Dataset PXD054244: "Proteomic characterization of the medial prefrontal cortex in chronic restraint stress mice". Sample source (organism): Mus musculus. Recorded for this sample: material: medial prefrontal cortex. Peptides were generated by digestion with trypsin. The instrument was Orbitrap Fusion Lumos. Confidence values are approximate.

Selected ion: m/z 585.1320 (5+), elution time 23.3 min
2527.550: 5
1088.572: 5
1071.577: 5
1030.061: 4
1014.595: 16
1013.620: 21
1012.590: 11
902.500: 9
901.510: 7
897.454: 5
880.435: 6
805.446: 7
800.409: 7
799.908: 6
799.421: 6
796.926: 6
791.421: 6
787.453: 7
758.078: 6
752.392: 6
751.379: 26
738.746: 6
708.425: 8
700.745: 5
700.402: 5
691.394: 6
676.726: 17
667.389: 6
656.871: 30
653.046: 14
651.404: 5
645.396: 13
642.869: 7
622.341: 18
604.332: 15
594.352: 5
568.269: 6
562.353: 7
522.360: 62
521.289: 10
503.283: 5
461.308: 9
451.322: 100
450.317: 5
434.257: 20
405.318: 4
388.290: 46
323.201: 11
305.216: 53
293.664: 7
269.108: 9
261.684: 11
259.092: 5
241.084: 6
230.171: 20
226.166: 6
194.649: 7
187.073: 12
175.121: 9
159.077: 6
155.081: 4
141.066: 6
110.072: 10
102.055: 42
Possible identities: {"[TMTpro]-ESTEEK[TMTpro]PK[TMTpro]DAADGEAK[TMTpro]": "very strong"}
Chemical formula: C101[13C]28H213N23[15N]8O43
Mass error: +3.4 ppm
Matched intensity: 63%
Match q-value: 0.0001
Protein match: Brain acid soluble protein 1 (Basp1, Q91XV3)
Position in protein: 53-68
Protein's organism: Mus musculus
Neutral mass: 2920.624 Da
Residues whose order the peaks leave open: P7-D9
Identified fragments:
2527.550: 5 (?)
1088.572: 5 (?)
1071.577: 5 (?)
1030.061: 4 (?)
1014.595: 16 (?)
1013.620: 21 (?)
1012.590: 11 (?)
902.500: 9 (int PK[TMTpro]DAAD)
901.510: 7 (?)
897.454: 5 (?)
880.435: 6 (b5)
805.446: 7 (?)
800.409: 7 (?)
799.908: 6 (?)
799.421: 6 (?)
796.926: 6 (?)
791.421: 6 (?)
787.453: 7 (?)
758.078: 6 (?)
752.392: 6 (?)
751.379: 26 (b4)
738.746: 6 (b12^3)
708.425: 8 (y4)
700.745: 5 (?)
700.402: 5 (b11^3)
691.394: 6 (y4-NH3)
676.726: 17 (b10^3)
667.389: 6 (?)
656.871: 30 (b6^2)
653.046: 14 (b9^3)
651.404: 5 (y3)
645.396: 13 (int PK[TMTpro]D)
642.869: 7 (?)
622.341: 18 (b3)
604.332: 15 (b3-H2O)
594.352: 5 (a3)
568.269: 6 (?)
562.353: 7 (int EK[TMTpro])
522.360: 62 (y2)
521.289: 10 (b2)
503.283: 5 (b2-H2O)
461.308: 9 (?)
451.322: 100 (y1)
450.317: 5 (?)
434.257: 20 (b1)
405.318: 4 (?)
388.290: 46 (?)
323.201: 11 (?)
305.216: 53 (whole tag)
293.664: 7 (?)
269.108: 9 (?)
261.684: 11 (y2^2)
259.092: 5 (int EE)
241.084: 6 (int EE-H2O)
230.171: 20 (?)
226.166: 6 (y1^2)
194.649: 7 (?)
187.073: 12 (int DA)
175.121: 9 (?)
159.077: 6 (int DA-CO)
155.081: 4 (?)
141.066: 6 (?)
110.072: 10 (?)
102.055: 42 (imm E)